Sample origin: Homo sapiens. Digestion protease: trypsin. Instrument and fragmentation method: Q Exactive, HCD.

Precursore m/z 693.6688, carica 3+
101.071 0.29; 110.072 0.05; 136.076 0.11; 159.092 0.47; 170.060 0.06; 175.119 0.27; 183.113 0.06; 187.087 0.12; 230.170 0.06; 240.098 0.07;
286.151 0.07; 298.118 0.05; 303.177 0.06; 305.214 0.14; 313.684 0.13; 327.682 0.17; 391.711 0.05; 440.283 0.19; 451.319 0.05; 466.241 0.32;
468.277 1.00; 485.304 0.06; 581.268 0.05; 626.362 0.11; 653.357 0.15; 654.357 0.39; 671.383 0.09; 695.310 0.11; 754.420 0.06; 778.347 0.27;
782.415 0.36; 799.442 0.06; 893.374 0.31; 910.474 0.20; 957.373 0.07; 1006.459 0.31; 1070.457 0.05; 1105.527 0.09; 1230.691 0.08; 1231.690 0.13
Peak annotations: 101.071 [immonium Q] | 136.076 [immonium Y] | 159.092 [immonium W] | 175.119 [y1] | 286.151 [y2-NH3] | 303.177 [y2] | 305.214 [whole tag] | 440.283 [a1] | 466.241 [y3] | 468.277 [b1] | 581.268 [y4] | 626.362 [a2] | 654.357 [b2] | 695.310 [y5] | 754.420 [a3] | 778.347 [y6-CH4SO] | 782.415 [b3] | 893.374 [y7-CH4SO] | 910.474 [b4] | 957.373 [y7] | 1006.459 [y8-CH4SO] | 1070.457 [y8] | 1105.527 [y9-CH4SO]
Interpretation: (tmtpro)-YWQQVIDM(ox)NDYQR (secure)
Mods: a TMTpro tag on the N-terminus and oxidation on M8
Precursor mass error: -0.3 ppm
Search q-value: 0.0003
Protein match: UDP-glucose 6-dehydrogenase (UGDH, O60701)
Taxon: Homo sapiens
Neutral mass: 2077.985 Da